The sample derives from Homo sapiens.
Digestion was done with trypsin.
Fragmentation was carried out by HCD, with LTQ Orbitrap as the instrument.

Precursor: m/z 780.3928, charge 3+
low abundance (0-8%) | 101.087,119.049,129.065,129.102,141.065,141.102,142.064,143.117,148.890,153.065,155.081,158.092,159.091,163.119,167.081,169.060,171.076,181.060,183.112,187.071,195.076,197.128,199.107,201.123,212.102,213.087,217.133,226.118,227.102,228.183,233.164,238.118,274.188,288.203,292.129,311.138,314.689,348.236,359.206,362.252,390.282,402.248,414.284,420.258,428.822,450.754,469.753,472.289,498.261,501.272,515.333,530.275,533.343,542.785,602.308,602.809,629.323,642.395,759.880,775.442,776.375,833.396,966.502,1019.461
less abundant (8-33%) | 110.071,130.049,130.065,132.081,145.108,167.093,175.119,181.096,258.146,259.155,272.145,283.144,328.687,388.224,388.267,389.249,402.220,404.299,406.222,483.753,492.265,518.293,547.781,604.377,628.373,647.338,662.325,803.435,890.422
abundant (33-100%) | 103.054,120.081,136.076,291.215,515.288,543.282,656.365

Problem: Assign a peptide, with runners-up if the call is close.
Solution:
- (+144.10)-NFHIFYQLLEGGEEETLR 0.99

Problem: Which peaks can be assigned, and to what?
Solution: {"y1": 175.119, "y2": 288.203, "y3": 389.249, "y4": 518.293, "y5": 647.338, "y6": 776.375, "y7": 833.396, "y8": 890.422, "y9": 1019.461, "b1": 259.155, "b2": 406.222, "b3": 543.282, "b3^2": 272.145, "b4": 656.365, "b4^2": 328.687, "b5": 803.435, "b5^2": 402.220, "b6": 966.502, "b6^2": 483.753, "b7^2": 547.781, "y1-NH3": 158.092, "y4-NH3": 501.272, "y5-H2O": 629.323, "y13-H2O^2": 759.880, "a3": 515.288, "a4": 628.373, "a5": 775.442, "internal EG-H2O": 169.060, "internal EG": 187.071, "internal FY-CO": 283.144, "internal YQ": 292.129, "internal FY": 311.138, "Imm-H": 110.071, "Imm-F": 120.081, "Imm-Y": 136.076, "tag ion": 145.108}

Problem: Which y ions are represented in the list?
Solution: y1, y2, y3, y4, y5, y6, y7, y8 and y9.

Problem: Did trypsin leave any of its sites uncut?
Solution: No site was missed.

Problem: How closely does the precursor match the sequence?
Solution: The computed m/z is 780.3978; the error is therefore -6.4 ppm.

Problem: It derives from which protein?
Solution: Unconventional myosin-Ic (MYO1C, O00159), residues 236 to 253.